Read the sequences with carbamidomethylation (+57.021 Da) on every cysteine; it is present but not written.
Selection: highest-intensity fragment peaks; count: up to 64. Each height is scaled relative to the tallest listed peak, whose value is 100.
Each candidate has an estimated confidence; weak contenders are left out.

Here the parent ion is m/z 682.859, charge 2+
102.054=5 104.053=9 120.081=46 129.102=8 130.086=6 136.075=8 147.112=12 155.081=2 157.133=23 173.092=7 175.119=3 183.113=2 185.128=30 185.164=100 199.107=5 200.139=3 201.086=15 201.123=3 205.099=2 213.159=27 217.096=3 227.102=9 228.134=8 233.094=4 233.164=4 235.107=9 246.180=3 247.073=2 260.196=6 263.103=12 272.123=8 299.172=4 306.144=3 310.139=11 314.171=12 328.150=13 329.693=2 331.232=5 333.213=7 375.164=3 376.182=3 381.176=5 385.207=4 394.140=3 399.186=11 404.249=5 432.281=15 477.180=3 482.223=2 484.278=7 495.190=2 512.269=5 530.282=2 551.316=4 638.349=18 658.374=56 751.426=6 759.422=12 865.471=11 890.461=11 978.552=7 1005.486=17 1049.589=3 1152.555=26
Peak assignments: {"y1": 147.11, "y2": 260.20, "y3": 331.23, "y4": 432.28, "y6": 658.37, "y6^2": 329.69, "y7": 759.42, "y8": 890.46, "y9": 1005.49, "y10": 1152.56, "b2": 213.16, "y1-18": 129.10, "y1-17": 130.09, "a2": 185.16, "internal TA-18": 155.08, "internal TA": 173.09, "internal TP": 199.11, "internal MT-28": 205.10, "internal PE": 227.10, "internal MT": 233.09, "internal FD-28": 235.11, "internal DM": 247.07, "internal FD": 263.10, "internal TPE-18": 310.14, "internal TPE": 328.15, "internal IFD": 376.18, "internal FDM": 394.14, "internal PETA": 399.19, "internal FDMT": 495.19, "internal PETAL": 512.27, "E immonium": 102.05, "M immonium": 104.05, "F immonium": 120.08}
Top hit: VIFDMTPETALK
Match probability: 99%
Other contenders: none in contention
Mods: none | Measured neutral mass: 1363.703 Da
Further peaks fit a co-eluting peptide: LAEALNISFASVK, charge 2, m/z 681.88; its peaks: b2 185.13, y2 246.18, b3 314.17, y3 333.21, b4 385.21, y4 404.25, y5 551.32, y6 638.35, y7 751.43, y8 865.47, y9 978.55, y10 1049.59

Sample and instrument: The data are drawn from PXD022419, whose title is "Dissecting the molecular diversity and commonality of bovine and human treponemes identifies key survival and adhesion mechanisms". Experimental condition: material: cell pellet. The sample was digested using trypsin. Spectrometer: Q Exactive.